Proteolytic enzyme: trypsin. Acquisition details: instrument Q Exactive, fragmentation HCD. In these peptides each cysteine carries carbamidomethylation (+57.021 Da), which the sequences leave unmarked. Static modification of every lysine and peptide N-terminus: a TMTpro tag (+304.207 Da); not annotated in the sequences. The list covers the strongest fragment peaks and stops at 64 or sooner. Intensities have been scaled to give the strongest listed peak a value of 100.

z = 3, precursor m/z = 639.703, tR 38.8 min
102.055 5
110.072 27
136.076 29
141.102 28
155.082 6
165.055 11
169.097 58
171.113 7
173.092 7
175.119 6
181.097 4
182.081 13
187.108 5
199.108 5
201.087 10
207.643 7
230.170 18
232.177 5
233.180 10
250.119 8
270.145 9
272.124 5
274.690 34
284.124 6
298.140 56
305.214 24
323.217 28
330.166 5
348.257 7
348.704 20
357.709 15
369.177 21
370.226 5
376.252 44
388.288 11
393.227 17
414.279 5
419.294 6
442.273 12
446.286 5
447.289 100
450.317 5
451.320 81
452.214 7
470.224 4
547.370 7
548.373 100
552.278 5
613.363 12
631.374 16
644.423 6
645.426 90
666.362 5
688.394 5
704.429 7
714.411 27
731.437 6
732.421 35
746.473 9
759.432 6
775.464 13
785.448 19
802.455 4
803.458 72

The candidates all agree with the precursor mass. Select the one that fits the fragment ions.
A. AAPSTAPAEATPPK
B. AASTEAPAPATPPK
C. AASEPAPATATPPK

Candidate A, AAPSTAPAEATPPK. The b and y ions that match come to 11 for A, 8 for B and 8 for C.

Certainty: 99%
Peak identities:
m/z 102.06: Imm-E
m/z 141.10: internal-AP-CO
m/z 155.08: internal-TA-H2O
m/z 169.10: internal-AP
m/z 171.11: internal-TP-CO
m/z 173.09: internal-TA
m/z 181.10: internal-TP-H2O
m/z 199.11: internal-TP
m/z 201.09: internal-AE
m/z 270.15: internal-TAP
m/z 272.12: internal-AEA
m/z 274.69: y(2)²⁺
m/z 298.14: internal-PAE
m/z 305.21: intact tag
m/z 323.22: y(3)²⁺
m/z 348.26: a(1)
m/z 369.18: internal-APAE
m/z 376.25: b(1)
m/z 419.29: a(2)
m/z 447.29: b(2)
m/z 451.32: y(1)
m/z 470.22: internal-PAEAT
m/z 548.37: y(2)
m/z 613.36: b(4)-H2O
m/z 631.37: b(4)
m/z 645.43: y(3)
m/z 704.43: a(5)
m/z 714.41: b(5)-H2O
m/z 732.42: b(5)
m/z 746.47: y(4)
m/z 775.46: a(6)
m/z 785.45: b(6)-H2O
m/z 803.46: b(6)